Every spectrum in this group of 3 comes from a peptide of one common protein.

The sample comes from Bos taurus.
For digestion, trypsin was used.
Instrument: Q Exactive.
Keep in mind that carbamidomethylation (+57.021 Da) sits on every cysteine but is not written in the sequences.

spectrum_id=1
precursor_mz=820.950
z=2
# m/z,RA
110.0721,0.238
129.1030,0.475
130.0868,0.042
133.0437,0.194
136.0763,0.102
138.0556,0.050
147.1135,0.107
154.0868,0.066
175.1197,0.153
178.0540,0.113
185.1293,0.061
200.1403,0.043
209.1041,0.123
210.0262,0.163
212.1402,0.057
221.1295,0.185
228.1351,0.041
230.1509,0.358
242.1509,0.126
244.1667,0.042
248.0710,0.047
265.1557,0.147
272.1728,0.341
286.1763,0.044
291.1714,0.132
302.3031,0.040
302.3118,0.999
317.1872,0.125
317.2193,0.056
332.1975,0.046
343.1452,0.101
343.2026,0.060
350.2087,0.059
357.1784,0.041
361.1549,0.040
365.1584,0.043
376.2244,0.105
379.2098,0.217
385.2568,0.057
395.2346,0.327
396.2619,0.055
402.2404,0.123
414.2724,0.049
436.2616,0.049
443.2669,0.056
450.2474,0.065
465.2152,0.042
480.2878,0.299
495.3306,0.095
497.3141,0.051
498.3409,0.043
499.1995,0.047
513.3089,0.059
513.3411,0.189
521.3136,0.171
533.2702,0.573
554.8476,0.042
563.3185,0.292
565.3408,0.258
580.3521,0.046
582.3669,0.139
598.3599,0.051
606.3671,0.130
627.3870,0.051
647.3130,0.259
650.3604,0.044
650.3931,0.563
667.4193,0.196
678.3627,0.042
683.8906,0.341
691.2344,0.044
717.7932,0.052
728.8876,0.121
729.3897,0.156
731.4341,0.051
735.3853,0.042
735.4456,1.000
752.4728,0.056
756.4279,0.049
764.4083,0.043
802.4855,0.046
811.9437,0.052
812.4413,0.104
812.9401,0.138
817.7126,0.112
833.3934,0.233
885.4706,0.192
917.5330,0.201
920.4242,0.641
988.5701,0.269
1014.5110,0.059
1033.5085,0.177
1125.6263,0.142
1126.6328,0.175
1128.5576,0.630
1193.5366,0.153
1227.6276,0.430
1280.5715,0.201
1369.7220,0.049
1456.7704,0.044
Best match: LATKVNEEEELIPR
ID confidence: secure
What each peak is:
m/z 175.1197: y1
m/z 272.1728: y2
m/z 385.2568: y3
m/z 498.3409: y4
m/z 1128.5576: y9
m/z 1227.6276: y10
m/z 678.3627: y11(2+)
m/z 1456.7704: y12
m/z 728.8876: y12(2+)
m/z 764.4083: y13(2+)
m/z 185.1293: b2
m/z 286.1763: b3
m/z 414.2724: b4
m/z 513.3411: b5
m/z 627.3870: b6
m/z 756.4279: b7
m/z 885.4706: b8
m/z 1014.5110: b9
m/z 1369.7220: b12
m/z 396.2619: b4-18
m/z 495.3306: b5-18
m/z 811.9437: parent-18(2+)
m/z 812.4413: parent-17(2+)
m/z 729.3897: y12(2+) 13C
m/z 812.9401: parent-17(2+) 13C

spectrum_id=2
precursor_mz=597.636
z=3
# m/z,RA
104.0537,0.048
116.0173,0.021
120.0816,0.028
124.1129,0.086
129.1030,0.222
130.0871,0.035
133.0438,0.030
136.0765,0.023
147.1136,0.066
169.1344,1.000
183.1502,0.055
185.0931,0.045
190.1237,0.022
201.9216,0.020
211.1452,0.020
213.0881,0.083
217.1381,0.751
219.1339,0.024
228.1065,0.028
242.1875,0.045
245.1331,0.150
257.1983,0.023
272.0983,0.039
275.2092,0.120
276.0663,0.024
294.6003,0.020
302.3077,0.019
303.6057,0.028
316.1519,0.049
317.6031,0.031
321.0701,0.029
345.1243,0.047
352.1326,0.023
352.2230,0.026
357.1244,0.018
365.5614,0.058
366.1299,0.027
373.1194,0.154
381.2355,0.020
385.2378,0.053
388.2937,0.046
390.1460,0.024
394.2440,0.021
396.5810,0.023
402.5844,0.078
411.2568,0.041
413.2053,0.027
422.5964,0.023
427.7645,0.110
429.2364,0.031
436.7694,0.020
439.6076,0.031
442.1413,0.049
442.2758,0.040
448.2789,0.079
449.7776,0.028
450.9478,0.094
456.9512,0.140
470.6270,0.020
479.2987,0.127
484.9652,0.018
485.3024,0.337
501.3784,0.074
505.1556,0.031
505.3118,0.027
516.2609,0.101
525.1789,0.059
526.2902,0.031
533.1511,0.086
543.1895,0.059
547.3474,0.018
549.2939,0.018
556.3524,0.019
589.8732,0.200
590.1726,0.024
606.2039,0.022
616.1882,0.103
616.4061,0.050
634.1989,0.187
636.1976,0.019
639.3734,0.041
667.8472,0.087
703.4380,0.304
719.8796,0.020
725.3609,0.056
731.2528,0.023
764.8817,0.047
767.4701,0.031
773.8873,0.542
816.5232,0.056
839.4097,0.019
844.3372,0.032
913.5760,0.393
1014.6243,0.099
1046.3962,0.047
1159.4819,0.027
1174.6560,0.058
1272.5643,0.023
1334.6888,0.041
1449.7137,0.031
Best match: LMPDCCTPISDLLKK
ID confidence: secure
What each peak is:
m/z 147.1136: y1
m/z 275.2092: y2
m/z 388.2937: y3
m/z 501.3784: y4
m/z 616.4061: y5
m/z 703.4380: y6
m/z 352.2230: y6(2+)
m/z 816.5232: y7
m/z 913.5760: y8
m/z 1014.6243: y9
m/z 1174.6560: y10
m/z 1334.6888: y11
m/z 667.8472: y11(2+)
m/z 1449.7137: y12
m/z 725.3609: y12(2+)
m/z 773.8873: y13(2+)
m/z 516.2609: y13(3+)
m/z 839.4097: y14(2+)
m/z 245.1331: b2
m/z 129.1030: y1-18
m/z 130.0871: y1-17
m/z 257.1983: y2-18
m/z 764.8817: y13-18(2+)
m/z 217.1381: a2
m/z 316.1519: internal ISD
m/z 373.1194: internal PDC
m/z 413.2053: internal PISD
m/z 429.2364: internal ISDL
m/z 526.2902: internal PISDL
m/z 533.1511: internal PDCC
m/z 634.1989: internal PDCCT
m/z 639.3734: internal PISDLL
m/z 731.2528: internal PDCCTP
m/z 104.0537: immonium M
m/z 133.0438: immonium C(cam)

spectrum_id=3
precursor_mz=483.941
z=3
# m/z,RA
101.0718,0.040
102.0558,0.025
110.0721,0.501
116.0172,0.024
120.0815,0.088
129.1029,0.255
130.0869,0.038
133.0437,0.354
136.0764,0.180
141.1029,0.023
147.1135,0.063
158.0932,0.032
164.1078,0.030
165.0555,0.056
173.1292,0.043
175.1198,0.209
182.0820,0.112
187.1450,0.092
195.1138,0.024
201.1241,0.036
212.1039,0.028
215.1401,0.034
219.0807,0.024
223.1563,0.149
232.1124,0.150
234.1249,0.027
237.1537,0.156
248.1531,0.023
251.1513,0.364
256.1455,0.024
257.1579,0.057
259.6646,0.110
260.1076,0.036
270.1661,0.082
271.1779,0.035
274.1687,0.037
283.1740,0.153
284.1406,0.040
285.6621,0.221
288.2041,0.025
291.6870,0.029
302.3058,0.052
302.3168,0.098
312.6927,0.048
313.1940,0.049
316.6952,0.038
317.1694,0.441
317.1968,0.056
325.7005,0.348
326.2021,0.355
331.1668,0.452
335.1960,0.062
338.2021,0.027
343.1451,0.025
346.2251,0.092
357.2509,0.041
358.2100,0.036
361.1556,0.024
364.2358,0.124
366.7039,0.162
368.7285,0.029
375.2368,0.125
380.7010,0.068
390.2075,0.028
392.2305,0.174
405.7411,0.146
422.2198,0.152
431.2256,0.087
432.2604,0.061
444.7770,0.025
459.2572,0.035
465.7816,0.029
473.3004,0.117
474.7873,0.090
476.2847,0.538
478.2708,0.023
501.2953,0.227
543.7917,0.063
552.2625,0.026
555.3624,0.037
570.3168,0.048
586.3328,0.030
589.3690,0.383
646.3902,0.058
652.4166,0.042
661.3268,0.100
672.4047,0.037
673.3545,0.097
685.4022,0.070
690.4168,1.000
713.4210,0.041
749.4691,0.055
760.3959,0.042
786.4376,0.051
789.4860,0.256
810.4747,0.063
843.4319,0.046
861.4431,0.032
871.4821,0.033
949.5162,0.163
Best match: HLLHCVTITSLR
ID confidence: secure
What each peak is:
m/z 175.1198: y1
m/z 288.2041: y2
m/z 375.2368: y3
m/z 476.2847: y4
m/z 589.3690: y5
m/z 690.4168: y6
m/z 789.4860: y7
m/z 949.5162: y8
m/z 543.7917: y9(2+)
m/z 251.1513: b2
m/z 364.2358: b3
m/z 501.2953: b4
m/z 661.3268: b5
m/z 331.1668: b5(2+)
m/z 760.3959: b6
m/z 380.7010: b6(2+)
m/z 861.4431: b7
m/z 431.2256: b7(2+)
m/z 158.0932: y1-17
m/z 271.1779: y2-17
m/z 358.2100: y3-17
m/z 459.2572: y4-17
m/z 672.4047: y6-18
m/z 346.2251: b3-18
m/z 843.4319: b7-18
m/z 422.2198: b7-18(2+)
m/z 223.1563: a2
m/z 473.3004: a4
m/z 173.1292: internal VT-28
m/z 187.1450: internal TI-28
m/z 201.1241: internal VT
m/z 215.1401: internal TI
m/z 232.1124: internal CV-28
m/z 260.1076: internal CV
m/z 343.1451: internal CVT-18
m/z 361.1556: internal CVT
m/z 110.0721: immonium H
m/z 133.0437: immonium C(cam)

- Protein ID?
  Cyclin-G1 (CCNI2, E1BC90).

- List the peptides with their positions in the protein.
  HLLHCVTITSLR (196-207), LATKVNEEEELIPR (208-221), LMPDCCTPISDLLKK (325-339).

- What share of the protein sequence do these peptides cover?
  That is 41 of 361 residues, so 11%.